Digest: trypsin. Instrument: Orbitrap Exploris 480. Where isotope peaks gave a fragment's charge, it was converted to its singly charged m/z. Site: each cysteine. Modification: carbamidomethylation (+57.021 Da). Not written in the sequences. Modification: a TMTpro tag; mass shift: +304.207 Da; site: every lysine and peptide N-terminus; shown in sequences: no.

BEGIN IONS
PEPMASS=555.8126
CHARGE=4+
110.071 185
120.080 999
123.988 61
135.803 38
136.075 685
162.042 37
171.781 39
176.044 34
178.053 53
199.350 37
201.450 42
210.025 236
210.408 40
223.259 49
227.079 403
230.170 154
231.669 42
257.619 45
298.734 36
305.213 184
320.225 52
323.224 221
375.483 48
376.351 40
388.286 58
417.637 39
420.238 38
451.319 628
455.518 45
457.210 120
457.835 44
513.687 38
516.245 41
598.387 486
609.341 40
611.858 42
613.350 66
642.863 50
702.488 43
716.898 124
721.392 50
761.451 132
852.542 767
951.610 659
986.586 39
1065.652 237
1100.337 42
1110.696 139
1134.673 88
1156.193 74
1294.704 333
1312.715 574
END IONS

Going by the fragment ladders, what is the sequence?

Neutral precursor mass: 2219.221 Da, from m/z 555.8126 at charge 4+.

Stepping through the y ions from the C-terminus, beginning from water plus a proton (19.018):
y1 451.319: +432.301 = K(+304.21)
y2 598.387: +147.068 = F
y3 761.451: +163.064 = Y
Subtracting the last y ion from MH+: 1458.78 = an open gap

In the b series, reading runs from the N-terminus and begins at a proton (1.007):
b1 420.238: +419.231 = D with the terminal +304.21
b2 852.542: +432.304 = K(+304.21)
b3 951.610: +99.068 = V
b4 1065.652: +114.042 = N
b6 1312.715: +247.063 = possibly C(+57.02) + S

Given the precursor mass, the b ion at 1312.715 and the y ion at 761.451 break bonds that are 147.07 apart: F

The steps fix DKVN(247.063 Da)FYFK, where a mass stands for residues that they leave open.

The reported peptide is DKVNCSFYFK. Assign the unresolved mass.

- C(cam)S: calculated 247.063, observed 247.063
Calculated mass 2219.223 Da; observed 2219.221 Da.

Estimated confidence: firm
Peak identities: 451.319: y1, 598.387: y2, 761.451: y3, 420.238: b1, 852.542: b2, 951.610: b3, 1065.652: b4, 613.350: b5^2+, 1312.715: b6, 1294.704: b6-H2O, 721.392: b7-H2O^2+, 120.080: immonium F, 136.075: immonium Y, 305.213: tag ion